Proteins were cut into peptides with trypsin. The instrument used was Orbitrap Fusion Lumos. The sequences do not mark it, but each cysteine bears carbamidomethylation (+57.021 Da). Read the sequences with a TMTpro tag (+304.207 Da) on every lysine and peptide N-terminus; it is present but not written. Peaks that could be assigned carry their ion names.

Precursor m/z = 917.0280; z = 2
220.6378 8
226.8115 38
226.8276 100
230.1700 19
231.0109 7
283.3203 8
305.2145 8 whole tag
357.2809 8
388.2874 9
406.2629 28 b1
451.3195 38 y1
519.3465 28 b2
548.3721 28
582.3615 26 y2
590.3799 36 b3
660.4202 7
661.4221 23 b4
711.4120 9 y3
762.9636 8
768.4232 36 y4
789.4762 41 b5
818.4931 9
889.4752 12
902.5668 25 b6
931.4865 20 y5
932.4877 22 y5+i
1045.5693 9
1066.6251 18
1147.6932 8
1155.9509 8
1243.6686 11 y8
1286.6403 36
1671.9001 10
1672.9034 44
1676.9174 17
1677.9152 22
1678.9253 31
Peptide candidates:
1. TLAAQLYGEMK: 0.99
Chemical formula: C70[13C]14H139N15[15N]4O23S
Explained intensity: 43%
Bonds covered: 10 of 10
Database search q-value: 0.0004
Residues the ladder does not order: none